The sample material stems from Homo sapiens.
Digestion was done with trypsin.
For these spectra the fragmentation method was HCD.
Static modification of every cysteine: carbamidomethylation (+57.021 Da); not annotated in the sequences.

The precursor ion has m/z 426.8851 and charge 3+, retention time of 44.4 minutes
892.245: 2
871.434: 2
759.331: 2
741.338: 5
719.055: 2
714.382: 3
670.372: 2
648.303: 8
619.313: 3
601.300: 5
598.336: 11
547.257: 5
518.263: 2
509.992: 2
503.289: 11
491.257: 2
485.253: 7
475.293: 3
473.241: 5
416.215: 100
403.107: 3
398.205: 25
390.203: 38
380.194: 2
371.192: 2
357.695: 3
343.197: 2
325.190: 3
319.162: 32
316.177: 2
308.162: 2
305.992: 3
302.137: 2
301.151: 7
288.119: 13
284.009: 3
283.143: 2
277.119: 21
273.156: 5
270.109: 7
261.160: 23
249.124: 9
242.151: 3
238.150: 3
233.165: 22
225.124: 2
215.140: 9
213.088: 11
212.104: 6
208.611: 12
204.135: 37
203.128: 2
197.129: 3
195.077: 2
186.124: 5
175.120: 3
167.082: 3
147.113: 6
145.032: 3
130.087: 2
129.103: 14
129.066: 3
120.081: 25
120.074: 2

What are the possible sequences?
IFEIQTMPN(+0.98)GK
Certainty: 0.99
Close rivals: nothing close

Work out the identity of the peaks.
mz,ion
120.081,Imm-F
129.103,y1-H2O
130.087,y1-NH3
147.113,y1
186.124,y2-H2O
204.135,y2
208.611,y4++
213.088,int. PN(+0.98)
233.165,a2
242.151,int. IQ
249.124,int. FE-CO
261.160,b2
270.109,int. PN(+0.98)G
277.119,int. FE
301.151,y3-H2O
302.137,y3-NH3
319.162,y3
325.190,int. IQT-H2O
343.197,int. IQT
371.192,int. EIQ
390.203,b3
398.205,y4-H2O
416.215,y4
475.293,a4
503.289,b4
518.263,int. FEIQ
547.257,y5
648.303,y6
714.382,b6-H2O
759.331,y7-NH3
871.434,y8-H2O

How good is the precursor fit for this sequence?
Calculated m/z: 426.8848; error: +0.7 ppm.

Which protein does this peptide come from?
D(2) dopamine receptor (DRD2, P14416), residues 340 to 350.

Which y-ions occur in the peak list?
y1, y2, y3, y4, y5 and y6.